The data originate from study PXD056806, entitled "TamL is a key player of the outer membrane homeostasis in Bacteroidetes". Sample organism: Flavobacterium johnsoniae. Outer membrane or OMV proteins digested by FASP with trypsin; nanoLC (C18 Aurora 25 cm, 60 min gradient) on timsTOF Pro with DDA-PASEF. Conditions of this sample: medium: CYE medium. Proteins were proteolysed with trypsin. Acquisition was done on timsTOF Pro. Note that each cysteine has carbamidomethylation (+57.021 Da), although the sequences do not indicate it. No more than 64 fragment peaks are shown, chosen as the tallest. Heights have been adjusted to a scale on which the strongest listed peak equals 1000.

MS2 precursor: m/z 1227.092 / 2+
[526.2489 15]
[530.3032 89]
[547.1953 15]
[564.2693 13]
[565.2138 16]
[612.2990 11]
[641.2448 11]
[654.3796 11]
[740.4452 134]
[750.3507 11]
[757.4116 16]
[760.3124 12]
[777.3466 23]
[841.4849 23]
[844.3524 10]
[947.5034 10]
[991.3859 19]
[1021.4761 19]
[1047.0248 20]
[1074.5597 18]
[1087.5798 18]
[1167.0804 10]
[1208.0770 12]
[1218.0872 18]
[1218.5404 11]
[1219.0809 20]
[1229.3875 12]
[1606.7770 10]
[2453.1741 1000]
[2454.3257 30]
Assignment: NETAM[+15.9949]LTTFNEVNMTPINQIR
Match confidence: 60%
Alternative assignments: none found
Precursor neutral mass: 2452.169 Da
Fragment matches: 530.3032 [y4]; 612.2990 [b6-64]; 740.4452 [y6]; 760.3124 [b7-17]; 777.3466 [b7]; 841.4849 [y7]; 1218.0872 [parent-18^2]; 2453.1741 [parent]